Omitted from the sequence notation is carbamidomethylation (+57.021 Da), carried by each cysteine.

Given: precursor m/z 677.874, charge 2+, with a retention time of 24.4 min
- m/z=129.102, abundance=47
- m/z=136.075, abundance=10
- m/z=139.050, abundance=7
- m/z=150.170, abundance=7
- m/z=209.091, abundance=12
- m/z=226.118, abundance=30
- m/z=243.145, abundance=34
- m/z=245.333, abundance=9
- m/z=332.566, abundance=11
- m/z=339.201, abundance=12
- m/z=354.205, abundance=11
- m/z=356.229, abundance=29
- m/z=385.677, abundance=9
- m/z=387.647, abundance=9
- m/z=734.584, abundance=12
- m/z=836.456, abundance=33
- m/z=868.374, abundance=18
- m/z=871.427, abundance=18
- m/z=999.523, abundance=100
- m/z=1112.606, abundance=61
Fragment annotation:
836.46 → y7
999.52 → y8 +Y
1112.61 → y9 +I
243.15 → b2 +NK
356.23 → b3 +I
129.10 → y1-H2O
226.12 → b2-NH3
339.20 → b3-NH3
136.08 → imm. Y
Match: NKIYGAYELRK
Confidence in the match: good, 90%
Mods: none
Monoisotopic mass: 1353.7405 Da
Bond coverage: 3 of 10
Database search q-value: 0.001
Protein: TonB family protein (Fjoh_0490, A5FMP1)
Residues: 19-29
Taxon: Flavobacterium johnsoniae
Measured neutral mass: 1353.733 Da

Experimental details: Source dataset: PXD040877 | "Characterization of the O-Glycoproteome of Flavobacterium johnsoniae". Taxon: Flavobacterium johnsoniae UW101. Conditions of this sample: strain: UW101; extract: SDS-PAGE gel bands, trypsin digest. Digestion enzyme: trypsin. MS used: Orbitrap Fusion Lumos.